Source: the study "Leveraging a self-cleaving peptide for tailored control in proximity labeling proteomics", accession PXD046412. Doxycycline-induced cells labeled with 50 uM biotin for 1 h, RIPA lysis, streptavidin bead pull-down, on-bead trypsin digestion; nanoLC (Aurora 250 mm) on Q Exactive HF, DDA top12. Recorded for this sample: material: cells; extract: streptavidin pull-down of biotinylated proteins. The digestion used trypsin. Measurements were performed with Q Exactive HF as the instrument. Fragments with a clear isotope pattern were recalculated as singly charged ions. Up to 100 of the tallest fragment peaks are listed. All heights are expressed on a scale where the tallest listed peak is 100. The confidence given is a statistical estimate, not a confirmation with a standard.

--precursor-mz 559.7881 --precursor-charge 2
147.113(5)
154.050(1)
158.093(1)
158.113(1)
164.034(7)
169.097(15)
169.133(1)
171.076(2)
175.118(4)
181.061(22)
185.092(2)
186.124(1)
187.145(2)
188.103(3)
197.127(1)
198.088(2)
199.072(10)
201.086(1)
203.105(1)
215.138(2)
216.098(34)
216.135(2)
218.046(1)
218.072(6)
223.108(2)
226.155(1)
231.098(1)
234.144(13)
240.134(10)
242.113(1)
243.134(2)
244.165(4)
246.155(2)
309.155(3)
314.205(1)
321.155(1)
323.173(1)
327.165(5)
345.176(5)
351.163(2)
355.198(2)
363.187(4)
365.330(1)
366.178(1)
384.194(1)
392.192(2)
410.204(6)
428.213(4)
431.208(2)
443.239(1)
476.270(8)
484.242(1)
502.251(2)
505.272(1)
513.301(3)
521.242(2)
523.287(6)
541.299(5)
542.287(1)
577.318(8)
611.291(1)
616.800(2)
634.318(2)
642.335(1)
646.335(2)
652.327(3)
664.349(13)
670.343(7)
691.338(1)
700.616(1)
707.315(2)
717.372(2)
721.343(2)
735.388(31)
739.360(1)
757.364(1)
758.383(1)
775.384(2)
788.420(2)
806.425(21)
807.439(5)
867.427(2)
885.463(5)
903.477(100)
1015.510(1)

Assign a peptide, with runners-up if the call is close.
{"SQPAASTLESK": "very high"}

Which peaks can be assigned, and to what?
y1+ +K 147.113, y2+ +S 234.144, y3+ +E 363.187, y4+ +L 476.270, y5+ +T 577.318, y6+ +S 664.349, y7+ +A 735.388, y8+ +A 806.425, y9+ +P 903.477, b2+ +SQ 216.098, y2-H2O+ 216.135, y3-H2O+ 345.176, y6-H2O+ 646.335, y7-H2O+ 717.372, y8-H2O+ 788.420, y9-H2O+ 885.463, y9-H2O++ 443.239, b2-H2O+ 198.088, b2-NH3+ 199.072, b4-H2O+ 366.178, b8-NH3+ 739.360, b9-H2O+ 867.427, a2+ 188.103, internal PA 169.097, internal TL-CO 187.145, internal TL-H2O 197.127, internal TL 215.138, internal PAA 240.134, internal LE 243.134, internal PAAS 327.165, internal PAAST 428.213, internal PAASTL 541.299

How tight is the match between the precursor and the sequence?
The error is +0.1 ppm relative to the theoretical m/z of 559.7880.

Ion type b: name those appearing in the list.
b2.

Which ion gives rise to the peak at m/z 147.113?
You are looking at y1+ at m/z 147.113, which corresponds to the last residue (K), charge 1+.

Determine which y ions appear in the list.
y1, y2, y3, y4, y5, y6, y7, y8 and y9.